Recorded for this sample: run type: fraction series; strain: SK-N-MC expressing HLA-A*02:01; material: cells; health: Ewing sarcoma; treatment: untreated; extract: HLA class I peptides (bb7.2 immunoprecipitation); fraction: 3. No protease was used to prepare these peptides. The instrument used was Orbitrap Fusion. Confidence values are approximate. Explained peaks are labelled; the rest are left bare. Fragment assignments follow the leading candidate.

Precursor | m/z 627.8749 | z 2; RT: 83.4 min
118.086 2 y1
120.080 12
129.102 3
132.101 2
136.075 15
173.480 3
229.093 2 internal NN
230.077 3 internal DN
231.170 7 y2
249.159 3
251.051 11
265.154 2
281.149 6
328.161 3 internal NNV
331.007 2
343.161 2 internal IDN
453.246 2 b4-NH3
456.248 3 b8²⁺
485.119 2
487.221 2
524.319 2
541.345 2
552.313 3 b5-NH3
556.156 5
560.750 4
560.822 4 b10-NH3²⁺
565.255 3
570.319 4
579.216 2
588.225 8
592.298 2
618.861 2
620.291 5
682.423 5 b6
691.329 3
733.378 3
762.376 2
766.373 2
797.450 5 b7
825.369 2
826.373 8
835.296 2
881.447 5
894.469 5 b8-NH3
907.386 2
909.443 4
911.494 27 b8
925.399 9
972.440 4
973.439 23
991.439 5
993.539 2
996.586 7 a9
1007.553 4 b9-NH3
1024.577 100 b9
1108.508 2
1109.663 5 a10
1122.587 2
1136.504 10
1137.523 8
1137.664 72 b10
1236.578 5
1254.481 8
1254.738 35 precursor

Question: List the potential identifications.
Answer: KINNVIDNLIV, probability 0.99

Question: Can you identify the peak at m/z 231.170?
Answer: The peak at m/z 231.170 is assigned to y2, which represents the last 2 residues (IV), charge 1+.

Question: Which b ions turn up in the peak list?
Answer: b6, b7, b8, b9 and b10.